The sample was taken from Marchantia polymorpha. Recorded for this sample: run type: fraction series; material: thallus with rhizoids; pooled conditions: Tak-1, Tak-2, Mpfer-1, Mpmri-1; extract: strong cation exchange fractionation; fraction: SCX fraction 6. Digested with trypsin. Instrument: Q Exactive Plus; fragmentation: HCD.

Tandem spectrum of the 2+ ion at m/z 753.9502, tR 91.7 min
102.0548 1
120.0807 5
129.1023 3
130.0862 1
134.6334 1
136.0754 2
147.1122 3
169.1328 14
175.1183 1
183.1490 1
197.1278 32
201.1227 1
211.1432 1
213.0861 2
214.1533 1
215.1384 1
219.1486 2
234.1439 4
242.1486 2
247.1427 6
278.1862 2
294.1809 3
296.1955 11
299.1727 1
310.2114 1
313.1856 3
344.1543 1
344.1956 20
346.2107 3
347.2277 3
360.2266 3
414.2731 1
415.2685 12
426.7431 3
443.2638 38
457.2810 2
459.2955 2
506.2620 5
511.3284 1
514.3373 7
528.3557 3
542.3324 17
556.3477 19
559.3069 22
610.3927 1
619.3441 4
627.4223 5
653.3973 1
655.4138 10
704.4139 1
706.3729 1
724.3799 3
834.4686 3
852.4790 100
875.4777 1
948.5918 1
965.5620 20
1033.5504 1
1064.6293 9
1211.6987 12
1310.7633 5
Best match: VPVFVLPPVPDISK, 0.99
Chemical formula: C74H119N15O18; Calculated mass: 1505.8858 Da; Share of listed intensity explained: 94%; Neutral mass: 1505.886 Da
Explained peaks:
102.0548 1 ?
120.0807 5 Imm-F
129.1023 3 y1-H2O+
130.0862 1 y1-NH3+
134.6334 1 ?
136.0754 2 ?
147.1122 3 y1+
169.1328 14 a2+
175.1183 1 ?
183.1490 1 int(LP-CO)
197.1278 32 b2+
201.1227 1 int(IS)
211.1432 1 int(LP)
213.0861 2 int(PD)
214.1533 1 ?
215.1384 1 ?
219.1486 2 int(VF-CO)
234.1439 4 y2+
242.1486 2 ?
247.1427 6 int(VF)
278.1862 2 b3-H2O+
294.1809 3 int(PPV)
296.1955 11 b3+
299.1727 1 ?
310.2114 1 int(VLP)
313.1856 3 ?
344.1543 1 ?
344.1956 20 int(PVF)
346.2107 3 int(VFV)
347.2277 3 y3+
360.2266 3 int(FVL)
414.2731 1 ?
415.2685 12 a4+
426.7431 3 y8++
443.2638 38 b4+
457.2810 2 int(FVLP)
459.2955 2 int(VFVL)
506.2620 5 int(PPVPD)
511.3284 1 ?
514.3373 7 a5+
528.3557 3 ?
542.3324 17 b5+
556.3477 19 int(PVFVL)
559.3069 22 y5+
610.3927 1 ?
619.3441 4 int(PPVPDI)
627.4223 5 a6+
653.3973 1 int(PVFVLP)
655.4138 10 b6+
704.4139 1 y13++
706.3729 1 ?
724.3799 3 ?
834.4686 3 y8-H2O+
852.4790 100 y8+
875.4777 1 ?
948.5918 1 b9+
965.5620 20 y9+
1033.5504 1 ?
1064.6293 9 y10+
1211.6987 12 y11+
1310.7633 5 y12+